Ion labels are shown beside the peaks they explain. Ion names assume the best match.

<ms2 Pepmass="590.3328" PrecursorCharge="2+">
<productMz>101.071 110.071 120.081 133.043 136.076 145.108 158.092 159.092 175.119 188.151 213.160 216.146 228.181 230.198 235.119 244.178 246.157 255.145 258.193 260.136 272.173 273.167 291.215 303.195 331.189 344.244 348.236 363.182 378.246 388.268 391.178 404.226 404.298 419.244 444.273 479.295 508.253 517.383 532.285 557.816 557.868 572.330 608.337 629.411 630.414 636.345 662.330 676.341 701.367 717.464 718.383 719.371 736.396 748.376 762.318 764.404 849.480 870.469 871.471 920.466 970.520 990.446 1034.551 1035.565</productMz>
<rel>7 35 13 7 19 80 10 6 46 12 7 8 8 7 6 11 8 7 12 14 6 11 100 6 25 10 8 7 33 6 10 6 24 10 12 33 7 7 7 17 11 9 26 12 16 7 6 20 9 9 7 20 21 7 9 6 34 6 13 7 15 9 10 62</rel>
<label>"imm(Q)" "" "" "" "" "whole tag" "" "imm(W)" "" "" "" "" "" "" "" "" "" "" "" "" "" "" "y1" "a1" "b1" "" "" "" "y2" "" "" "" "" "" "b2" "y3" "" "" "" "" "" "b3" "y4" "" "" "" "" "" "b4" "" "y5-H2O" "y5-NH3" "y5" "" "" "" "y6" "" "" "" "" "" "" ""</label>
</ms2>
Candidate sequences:
* [iTRAQ4plex]-WLQETSK[iTRAQ4plex] (99%)
Mods: an iTRAQ 4-plex tag on the N-terminus and an iTRAQ 4-plex tag on K7; Formula: C48[13C]6H86N12[15N]2O15; Precursor mass error: -2.4 ppm; Backbone bonds with an ion: 6 of 6; Neutral mass: 1178.651 Da

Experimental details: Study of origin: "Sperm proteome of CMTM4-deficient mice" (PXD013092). The specimen is from Mus musculus. Recorded for this sample: material: sperm; itraq mix: Cmtm4 knockout and wild type. Digestion: trypsin. Data were collected on Q Exactive.